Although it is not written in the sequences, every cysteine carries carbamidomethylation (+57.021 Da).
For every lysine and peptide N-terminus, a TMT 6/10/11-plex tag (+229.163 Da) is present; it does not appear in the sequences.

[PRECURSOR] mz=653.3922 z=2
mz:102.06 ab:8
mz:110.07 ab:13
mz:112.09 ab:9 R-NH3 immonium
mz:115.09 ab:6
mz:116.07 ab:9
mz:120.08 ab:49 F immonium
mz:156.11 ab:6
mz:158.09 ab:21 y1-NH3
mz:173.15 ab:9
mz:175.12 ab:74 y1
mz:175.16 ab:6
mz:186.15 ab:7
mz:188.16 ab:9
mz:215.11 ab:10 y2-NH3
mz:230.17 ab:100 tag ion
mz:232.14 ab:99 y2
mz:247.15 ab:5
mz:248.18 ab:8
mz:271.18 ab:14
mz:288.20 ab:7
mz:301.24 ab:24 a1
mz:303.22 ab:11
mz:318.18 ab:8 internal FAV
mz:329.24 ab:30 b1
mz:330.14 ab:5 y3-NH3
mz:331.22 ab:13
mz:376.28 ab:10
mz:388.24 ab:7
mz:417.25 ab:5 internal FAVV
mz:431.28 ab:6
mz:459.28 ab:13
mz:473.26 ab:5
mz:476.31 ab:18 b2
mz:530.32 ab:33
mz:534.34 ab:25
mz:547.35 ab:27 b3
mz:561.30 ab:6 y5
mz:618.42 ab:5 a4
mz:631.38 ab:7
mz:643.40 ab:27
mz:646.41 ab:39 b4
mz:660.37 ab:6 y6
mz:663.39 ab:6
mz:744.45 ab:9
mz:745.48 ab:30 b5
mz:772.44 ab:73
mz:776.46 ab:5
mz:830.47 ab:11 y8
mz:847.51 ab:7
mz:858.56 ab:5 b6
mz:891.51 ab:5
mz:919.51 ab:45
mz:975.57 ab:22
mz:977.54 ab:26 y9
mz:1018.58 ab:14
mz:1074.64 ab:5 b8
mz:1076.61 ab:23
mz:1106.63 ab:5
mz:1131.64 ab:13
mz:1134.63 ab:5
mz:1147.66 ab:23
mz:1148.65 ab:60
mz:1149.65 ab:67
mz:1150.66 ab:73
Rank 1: VFAVVITDGR - confident
Modified residues: only the fixed ones; Error: +3.3 ppm; Matched intensity: 46%; Bonds covered: 8 of 9; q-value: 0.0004; From protein: Collagen alpha-2(VI) chain (COL6A2, P12110); Position in protein: 725-734; Protein's organism: Homo sapiens

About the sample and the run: Sample organism: Homo sapiens. Experimental condition: run type: fraction series; material: synovial tissue; mixed groups: rheumatoid arthritis pools and osteoarthritis pools; extract: high pH reversed-phase peptide fraction. The proteins were cleaved with trypsin. MS/MS on Q Exactive, fragmentation by HCD.